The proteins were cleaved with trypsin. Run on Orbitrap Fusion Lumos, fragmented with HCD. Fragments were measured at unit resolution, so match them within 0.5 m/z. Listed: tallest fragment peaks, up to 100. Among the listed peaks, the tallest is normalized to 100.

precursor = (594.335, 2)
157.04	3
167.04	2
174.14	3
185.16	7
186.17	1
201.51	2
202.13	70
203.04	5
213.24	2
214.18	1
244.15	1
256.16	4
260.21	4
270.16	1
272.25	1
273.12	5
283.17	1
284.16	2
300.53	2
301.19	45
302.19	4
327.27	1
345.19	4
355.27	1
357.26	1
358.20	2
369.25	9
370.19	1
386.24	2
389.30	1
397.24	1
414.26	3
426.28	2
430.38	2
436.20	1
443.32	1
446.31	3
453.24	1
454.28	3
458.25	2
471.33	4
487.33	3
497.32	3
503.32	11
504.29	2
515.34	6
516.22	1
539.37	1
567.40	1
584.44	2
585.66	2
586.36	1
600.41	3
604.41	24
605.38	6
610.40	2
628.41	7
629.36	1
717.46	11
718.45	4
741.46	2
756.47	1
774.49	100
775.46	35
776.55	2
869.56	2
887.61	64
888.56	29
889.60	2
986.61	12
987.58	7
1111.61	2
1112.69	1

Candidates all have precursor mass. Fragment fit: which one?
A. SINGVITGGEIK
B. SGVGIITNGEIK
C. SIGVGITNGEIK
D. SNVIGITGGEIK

D - SNVIGITGGEIK. Counting the matched b and y ions gives 11 for A, 9 for B, 9 for C and 14 for D.

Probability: 99%
Fragment ions: 260.21 y2, 446.31 y4, 503.32 y5, 604.41 y6, 717.46 y7, 774.49 y8, 887.61 y9, 986.61 y10, 202.13 b2, 301.19 b3, 414.26 b4, 471.33 b5, 185.16 b2-NH3, 284.16 b3-NH3, 454.28 b5-NH3, 174.14 a2, 273.12 a3, 386.24 a4, 504.29 y5 isotope, 605.38 y6 isotope, 718.45 y7 isotope, 775.46 y8 isotope, 888.56 y9 isotope, 987.58 y10 isotope